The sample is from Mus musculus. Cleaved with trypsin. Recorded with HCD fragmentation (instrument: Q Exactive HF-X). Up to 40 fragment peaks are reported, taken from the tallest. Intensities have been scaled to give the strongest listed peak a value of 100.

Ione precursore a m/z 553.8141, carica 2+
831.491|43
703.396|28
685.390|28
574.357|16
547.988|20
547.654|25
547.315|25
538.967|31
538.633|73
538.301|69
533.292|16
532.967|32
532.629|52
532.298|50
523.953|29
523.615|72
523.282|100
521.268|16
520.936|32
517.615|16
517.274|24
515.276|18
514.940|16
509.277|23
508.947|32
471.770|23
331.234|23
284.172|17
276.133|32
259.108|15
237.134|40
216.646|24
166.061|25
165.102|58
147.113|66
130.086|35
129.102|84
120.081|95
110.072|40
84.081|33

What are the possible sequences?
FQKEKDALK - 99%

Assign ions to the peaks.
y1 = 147.11 | y3 = 331.23 | y5 = 574.36 | y6 = 703.40 | y7 = 831.49 | b2 = 276.13 | y1-18 = 129.10 | y1-17 = 130.09 | y6-18 = 685.39 | y8-17^2 = 471.77 | b2-17 = 259.11 | imm K-17 = 84.08 | imm F = 120.08

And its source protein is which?
Ubinuclein-2 (Ubn2, Q80WC1), residues 317 to 325.

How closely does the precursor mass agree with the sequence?
The calculated m/z equals 553.8139; accordingly, the error equals +0.4 ppm.

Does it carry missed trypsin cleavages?
Yes, 2; the enzyme did not cut after K3 and K5.